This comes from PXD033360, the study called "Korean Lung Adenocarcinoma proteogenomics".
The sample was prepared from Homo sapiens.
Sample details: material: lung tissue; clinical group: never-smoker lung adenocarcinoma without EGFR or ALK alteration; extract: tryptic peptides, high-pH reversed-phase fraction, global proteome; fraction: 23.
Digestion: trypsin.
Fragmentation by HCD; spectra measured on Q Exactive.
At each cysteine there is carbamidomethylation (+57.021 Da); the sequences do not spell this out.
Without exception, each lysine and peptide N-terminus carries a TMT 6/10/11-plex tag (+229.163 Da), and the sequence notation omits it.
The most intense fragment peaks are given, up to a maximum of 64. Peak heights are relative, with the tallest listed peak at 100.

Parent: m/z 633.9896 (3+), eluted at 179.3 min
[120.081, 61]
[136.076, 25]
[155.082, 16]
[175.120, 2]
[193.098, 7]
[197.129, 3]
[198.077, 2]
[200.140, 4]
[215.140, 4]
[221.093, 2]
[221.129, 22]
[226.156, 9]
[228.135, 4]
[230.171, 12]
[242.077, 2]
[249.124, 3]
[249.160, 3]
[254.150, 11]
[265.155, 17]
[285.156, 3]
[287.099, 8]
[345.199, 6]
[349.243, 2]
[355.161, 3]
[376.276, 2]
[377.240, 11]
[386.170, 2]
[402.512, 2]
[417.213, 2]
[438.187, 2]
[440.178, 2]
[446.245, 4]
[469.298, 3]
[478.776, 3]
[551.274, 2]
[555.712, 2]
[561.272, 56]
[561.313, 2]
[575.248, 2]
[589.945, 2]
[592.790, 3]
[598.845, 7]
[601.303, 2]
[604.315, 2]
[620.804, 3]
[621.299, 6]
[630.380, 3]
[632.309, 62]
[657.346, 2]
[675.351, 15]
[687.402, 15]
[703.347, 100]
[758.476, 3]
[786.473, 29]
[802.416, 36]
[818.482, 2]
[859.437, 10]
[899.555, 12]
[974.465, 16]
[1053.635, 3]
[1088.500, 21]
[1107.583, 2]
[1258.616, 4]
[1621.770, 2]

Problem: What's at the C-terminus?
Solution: Valine [V].

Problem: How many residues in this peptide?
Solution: Its length is 16 residues.

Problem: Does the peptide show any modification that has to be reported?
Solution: Nope.

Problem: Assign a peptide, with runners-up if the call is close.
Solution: {"DTDAAVGDNIGYITFV": "very high, 99%"}

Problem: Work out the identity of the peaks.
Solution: {"immonium F": 120.081, "immonium Y": 136.076, "int. GY-28": 193.098, "int. IT-18": 197.129, "int. NI-28": 200.140, "int. IT": 215.140, "int. GY": 221.093, "int. TF-28": 221.129, "int. NI": 228.135, "tag ion": 230.171, "int. TF": 249.124, "y_2": 265.155, "int. NIG": 285.156, "int. GDN": 287.099, "b_1": 345.199, "int. VGDN": 386.170, "b_2": 446.245, "b_3": 561.272, "a_4": 604.315, "b_4": 632.309, "a_5": 675.351, "b_5": 703.347, "b_6": 802.416, "b_7": 859.437, "b_8": 974.465, "b_9": 1088.500, "b_11": 1258.616}

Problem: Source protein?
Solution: Actin-related protein 2/3 complex subunit 2 (ARPC2, O15144), residues 211 to 226.